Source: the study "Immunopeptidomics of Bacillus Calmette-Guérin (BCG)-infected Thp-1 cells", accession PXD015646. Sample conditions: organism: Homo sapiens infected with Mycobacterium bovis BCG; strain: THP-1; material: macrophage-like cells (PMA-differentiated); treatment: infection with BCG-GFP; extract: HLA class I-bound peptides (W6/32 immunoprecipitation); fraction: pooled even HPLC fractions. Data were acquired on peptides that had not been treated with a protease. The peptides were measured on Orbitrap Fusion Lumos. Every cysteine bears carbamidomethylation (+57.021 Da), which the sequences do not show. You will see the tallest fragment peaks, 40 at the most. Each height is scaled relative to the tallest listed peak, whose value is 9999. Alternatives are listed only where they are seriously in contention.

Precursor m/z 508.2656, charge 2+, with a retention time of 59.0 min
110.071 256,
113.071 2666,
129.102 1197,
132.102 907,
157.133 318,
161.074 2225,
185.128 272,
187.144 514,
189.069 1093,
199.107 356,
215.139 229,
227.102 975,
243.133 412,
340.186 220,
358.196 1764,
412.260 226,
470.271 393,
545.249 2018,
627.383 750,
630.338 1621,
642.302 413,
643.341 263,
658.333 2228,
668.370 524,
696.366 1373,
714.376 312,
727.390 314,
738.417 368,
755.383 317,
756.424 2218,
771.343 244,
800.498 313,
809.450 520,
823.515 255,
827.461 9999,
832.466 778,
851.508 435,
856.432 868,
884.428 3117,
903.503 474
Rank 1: GMAERIPEL [99%]
Mods: none
Monoisotopic mass: 1014.5168 Da
Backbone bonds with an ion: 7 of 8
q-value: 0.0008
Source protein: Fatty acid CoA ligase Acsl3 (ACSL3, O95573)
Precursor neutral mass: 1014.517 Da
Ions assigned:
mz,ion
827.461,y7
884.428,b8
658.333,b6
161.074,a2
756.424,y6
545.249,b5
358.196,y3
630.338,a6
189.069,b2
227.102,int. PE
132.102,y1
856.432,a8
627.383,y5
809.450,y7-H2O
243.133,y2-H2O
470.271,int. AERI
738.417,y6-H2O
199.107,int. PE-CO
755.383,b7
727.390,a7
340.186,y3-H2O